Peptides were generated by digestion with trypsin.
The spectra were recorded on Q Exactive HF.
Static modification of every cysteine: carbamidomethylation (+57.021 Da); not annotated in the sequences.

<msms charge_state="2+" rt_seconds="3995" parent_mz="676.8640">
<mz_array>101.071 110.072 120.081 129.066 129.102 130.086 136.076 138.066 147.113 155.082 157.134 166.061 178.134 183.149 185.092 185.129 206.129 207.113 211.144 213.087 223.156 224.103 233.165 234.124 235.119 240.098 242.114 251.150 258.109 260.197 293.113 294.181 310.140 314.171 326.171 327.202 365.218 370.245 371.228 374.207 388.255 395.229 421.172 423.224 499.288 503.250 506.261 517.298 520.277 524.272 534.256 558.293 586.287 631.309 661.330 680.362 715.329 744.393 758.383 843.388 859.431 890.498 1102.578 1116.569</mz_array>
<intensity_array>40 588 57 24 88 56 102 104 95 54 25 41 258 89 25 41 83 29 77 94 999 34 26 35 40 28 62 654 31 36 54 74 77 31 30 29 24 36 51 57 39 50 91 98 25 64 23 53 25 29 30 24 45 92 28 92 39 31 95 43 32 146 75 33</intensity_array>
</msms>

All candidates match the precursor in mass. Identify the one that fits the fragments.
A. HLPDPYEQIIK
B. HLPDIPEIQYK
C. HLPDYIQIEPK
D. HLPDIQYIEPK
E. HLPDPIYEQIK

Final answer: E, HLPDPIYEQIK. Matched b and y ions per candidate: 5 for A, 5 for B, 4 for C, 4 for D and 8 for E.

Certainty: very strong, 99%
Peak identities: 101.071 is imm(Q); 110.072 is imm(H); 129.102 is y1-18; 130.086 is y1-17; 136.076 is imm(Y); 147.113 is y1; 183.149 is LP-28 internal; 185.092 is PD-28 internal; 211.144 is LP internal; 213.087 is PD internal; 223.156 is a2; 240.098 is EQ-18 internal; 251.150 is b2; 258.109 is EQ internal; 260.197 is y2; 293.113 is YE internal; 310.140 is PDP internal; 326.171 is LPD internal; 370.245 is y3-18; 371.228 is y3-17; 374.207 is PIY internal; 388.255 is y3; 421.172 is YEQ internal; 423.224 is LPDP internal; 499.288 is y4-18; 503.250 is PIYE internal; 517.298 is y4; 534.256 is IYEQ internal; 586.287 is PDPIY internal; 631.309 is PIYEQ internal; 680.362 is y5; 715.329 is PDPIYE internal; 744.393 is PIYEQI internal; 890.498 is y7; 1102.578 is y9